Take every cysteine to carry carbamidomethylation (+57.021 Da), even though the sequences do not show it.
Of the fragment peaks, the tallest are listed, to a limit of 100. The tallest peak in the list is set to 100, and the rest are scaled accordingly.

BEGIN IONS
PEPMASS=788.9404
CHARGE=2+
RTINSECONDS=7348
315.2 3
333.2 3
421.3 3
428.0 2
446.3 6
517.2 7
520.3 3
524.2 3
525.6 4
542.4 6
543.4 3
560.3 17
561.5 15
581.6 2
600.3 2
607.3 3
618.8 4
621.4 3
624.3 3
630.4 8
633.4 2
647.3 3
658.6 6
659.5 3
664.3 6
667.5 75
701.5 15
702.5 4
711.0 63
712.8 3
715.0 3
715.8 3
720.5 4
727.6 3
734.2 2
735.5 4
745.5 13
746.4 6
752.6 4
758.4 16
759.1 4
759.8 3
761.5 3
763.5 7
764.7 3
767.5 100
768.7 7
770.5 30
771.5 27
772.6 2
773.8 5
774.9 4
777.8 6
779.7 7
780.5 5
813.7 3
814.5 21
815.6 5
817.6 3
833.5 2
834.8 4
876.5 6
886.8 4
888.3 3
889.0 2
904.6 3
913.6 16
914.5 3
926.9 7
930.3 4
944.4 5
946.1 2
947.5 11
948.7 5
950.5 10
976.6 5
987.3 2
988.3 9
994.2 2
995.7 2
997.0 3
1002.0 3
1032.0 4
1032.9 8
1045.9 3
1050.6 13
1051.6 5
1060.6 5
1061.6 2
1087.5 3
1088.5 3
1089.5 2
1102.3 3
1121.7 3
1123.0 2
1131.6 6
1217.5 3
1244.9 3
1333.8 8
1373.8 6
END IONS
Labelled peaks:
| m/z | ion |
|---|---|
| 333.2 | y(3) |
| 446.3 | y(4) |
| 517.2 | y(5) |
| 630.4 | y(6) |
| 664.3 | b(6) |
| 667.5 | y(13) 2+ |
| 701.5 | y(7) |
| 702.5 | y(7) iso1 |
| 711.0 | y(14) 2+ |
| 745.5 | b(7)-H2O |
| 746.4 | b(7)-H2O iso1 |
| 763.5 | b(7) |
| 764.7 | b(7) iso1 |
| 814.5 | y(8) |
| 815.6 | y(8) iso1 |
| 876.5 | b(8) |
| 913.6 | y(9) |
| 914.5 | y(9) iso1 |
| 947.5 | b(9) |
| 948.7 | b(9) iso1 |
| 1050.6 | y(10) |
| 1051.6 | y(10) iso1 |
| 1060.6 | b(10) |
| 1061.6 | b(10) iso1 |
| 1121.7 | y(11) |
| 1131.6 | b(11) |
| 1333.8 | y(13) |
| 1373.8 | b(13) |
First choice: [Carbamyl]-ISPDAHVIALAIEGK (prob. 85%)
Mods: carbamylation on the N-terminus
Calculated mass: 1575.8621 Da
Precursor error: +2.7 ppm
Protein: Ribosomal RNA large subunit methyltransferase H (rlmH, Q45601)
Species: Bacillus subtilis
Order not fixed by the main ion series: P3-D4, G14-K15

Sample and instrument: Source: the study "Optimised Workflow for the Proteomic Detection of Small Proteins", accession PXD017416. The sample material stems from Bacillus subtilis subsp. subtilis str. 168. Recorded for this sample: strain: 168 trp+; material: cells; extract: Lys-C digest; method: LTQ Orbitrap Elite, CID. The fragments were produced by CID. Fragment masses are of low resolution, good to about 0.5 m/z.